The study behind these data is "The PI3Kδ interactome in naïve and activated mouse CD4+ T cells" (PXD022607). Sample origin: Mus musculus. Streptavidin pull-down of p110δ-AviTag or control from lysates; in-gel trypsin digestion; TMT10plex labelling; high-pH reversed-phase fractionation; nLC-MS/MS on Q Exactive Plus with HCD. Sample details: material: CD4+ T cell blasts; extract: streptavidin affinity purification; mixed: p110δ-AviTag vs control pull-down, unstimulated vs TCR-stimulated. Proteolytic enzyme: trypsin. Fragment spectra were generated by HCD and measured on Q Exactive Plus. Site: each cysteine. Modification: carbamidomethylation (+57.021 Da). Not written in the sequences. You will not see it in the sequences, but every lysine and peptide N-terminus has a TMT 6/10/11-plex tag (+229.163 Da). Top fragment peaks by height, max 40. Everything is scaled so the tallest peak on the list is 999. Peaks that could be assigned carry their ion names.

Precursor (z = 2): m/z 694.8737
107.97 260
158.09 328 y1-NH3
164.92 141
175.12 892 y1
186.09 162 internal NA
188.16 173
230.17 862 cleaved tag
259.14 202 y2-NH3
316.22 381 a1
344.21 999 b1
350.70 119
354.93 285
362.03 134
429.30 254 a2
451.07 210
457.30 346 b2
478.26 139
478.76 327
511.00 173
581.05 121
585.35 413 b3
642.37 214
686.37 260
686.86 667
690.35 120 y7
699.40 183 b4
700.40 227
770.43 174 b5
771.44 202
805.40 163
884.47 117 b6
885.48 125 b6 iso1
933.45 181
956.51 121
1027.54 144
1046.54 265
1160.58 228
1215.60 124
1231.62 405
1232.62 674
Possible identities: {"NLQNANAASTR": "99%"}
Theoretical neutral mass: 1387.7371 Da; Mass error: -3.0 ppm; Intensity explained: 48%; Backbone bonds with an ion: 7 of 10; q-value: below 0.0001; Protein match: Interferon-gamma-inducible GTPase 10 (Gm12250, Q0GUM3); Protein positions: 215-225; Organism: Mus musculus; Measured neutral mass: 1387.733 Da